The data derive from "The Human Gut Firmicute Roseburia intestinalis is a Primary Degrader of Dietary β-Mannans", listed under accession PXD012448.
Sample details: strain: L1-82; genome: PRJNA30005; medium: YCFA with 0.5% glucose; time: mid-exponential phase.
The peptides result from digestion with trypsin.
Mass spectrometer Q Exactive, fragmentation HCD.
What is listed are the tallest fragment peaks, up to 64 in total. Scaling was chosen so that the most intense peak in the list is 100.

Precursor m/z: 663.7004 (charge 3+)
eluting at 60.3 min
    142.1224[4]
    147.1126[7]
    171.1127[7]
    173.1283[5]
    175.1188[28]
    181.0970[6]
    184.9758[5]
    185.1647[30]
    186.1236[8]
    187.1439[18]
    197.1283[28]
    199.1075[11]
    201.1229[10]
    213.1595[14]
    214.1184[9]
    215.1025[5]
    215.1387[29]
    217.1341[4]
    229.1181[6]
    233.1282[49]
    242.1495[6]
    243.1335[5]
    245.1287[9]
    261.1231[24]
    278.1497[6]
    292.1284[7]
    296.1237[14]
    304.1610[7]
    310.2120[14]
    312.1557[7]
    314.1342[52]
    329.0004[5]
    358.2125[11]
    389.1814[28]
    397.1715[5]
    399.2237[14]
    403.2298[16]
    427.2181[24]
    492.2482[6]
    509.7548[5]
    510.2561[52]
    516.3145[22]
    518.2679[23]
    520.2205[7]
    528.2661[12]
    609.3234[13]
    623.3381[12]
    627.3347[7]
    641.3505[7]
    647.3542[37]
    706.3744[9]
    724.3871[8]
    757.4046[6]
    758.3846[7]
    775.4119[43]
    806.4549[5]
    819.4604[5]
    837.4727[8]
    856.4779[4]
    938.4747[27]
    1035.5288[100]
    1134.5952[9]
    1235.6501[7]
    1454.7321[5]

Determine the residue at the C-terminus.
Arginine, R.

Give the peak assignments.
175.1188 y1 +R | 304.1610 y2 +E | 403.2298 y3 +V | 516.3145 y4 +L | 647.3542 y5 +M | 775.4119 y6 +Q | 938.4747 y7 +Y | 1035.5288 y8 +P | 518.2679 y8^2 | 1134.5952 y9 +V | 1235.6501 y10 +T | 215.1387 b2 +IT | 641.3505 b6 | 757.4046 y6-18 | 758.3846 y6-17 | 509.7548 y8-17^2 | 609.3234 y10-18^2 | 197.1283 b2-18 | 310.2120 b3-18 | 623.3381 b6-18 | 837.4727 b8-18 | 187.1439 a2 | 171.1127 int(PT-28) | 173.1283 int(TV-28) | 181.0970 int(PT-18) | 185.1647 int(LV-28) | 199.1075 int(PT) | 201.1229 int(TV) | 213.1595 int(LV) | 229.1181 int(DL) | 233.1282 int(PY-28) | 261.1231 int(PY) | 292.1284 int(YQ) | 296.1237 int(PTD-18) | 314.1342 int(PTD) | 389.1814 int(PYQ) | 427.2181 int(IPTD) | 520.2205 int(PYQM) | 528.2661 int(PTDLT) | 627.3347 int(PTDLTV)

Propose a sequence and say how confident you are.
ITIPTDLTVPYQMLVER
Probability correct: 99%

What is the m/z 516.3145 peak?
For m/z 516.3145, the assignment is y4: the last 4 residues (LVER), charge 1+.

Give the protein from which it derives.
ROK family protein (ROSINTL182_06669, C7G9T9), residues 35 to 51 (shared; other genes: 1).